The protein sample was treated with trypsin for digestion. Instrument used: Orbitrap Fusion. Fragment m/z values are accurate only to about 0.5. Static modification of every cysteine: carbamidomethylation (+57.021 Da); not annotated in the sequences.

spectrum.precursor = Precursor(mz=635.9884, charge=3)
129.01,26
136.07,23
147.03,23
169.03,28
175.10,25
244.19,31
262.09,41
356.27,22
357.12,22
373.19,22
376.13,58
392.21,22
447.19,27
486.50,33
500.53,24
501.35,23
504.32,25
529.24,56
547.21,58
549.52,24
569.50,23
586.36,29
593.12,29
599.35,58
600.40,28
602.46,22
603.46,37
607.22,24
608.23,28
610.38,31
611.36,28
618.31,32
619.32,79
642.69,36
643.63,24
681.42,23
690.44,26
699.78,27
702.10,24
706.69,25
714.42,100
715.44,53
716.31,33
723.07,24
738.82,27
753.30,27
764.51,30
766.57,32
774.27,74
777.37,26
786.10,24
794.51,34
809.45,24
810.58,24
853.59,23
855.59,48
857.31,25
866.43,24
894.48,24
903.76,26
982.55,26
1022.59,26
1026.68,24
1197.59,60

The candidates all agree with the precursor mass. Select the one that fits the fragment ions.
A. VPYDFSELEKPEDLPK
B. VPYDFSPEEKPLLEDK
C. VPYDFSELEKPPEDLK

B
Ion types: b and y; matched: 10 for A, 13 for B and 11 for C.

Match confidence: 0.99
Matched peaks:
ion	m/z
y1	147.03
y2	262.09
y4	504.32
y6	714.42
y8^2+	486.50
y10	1197.59
y10^2+	599.35
y11^2+	642.69
y13^2+	774.27
y14^2+	855.59
y15^2+	903.76
b12^2+	702.10
y1-H2O	129.01
y3-H2O	373.19
a2	169.03
a4	447.19
Imm-Y	136.07
y6 iso1	715.44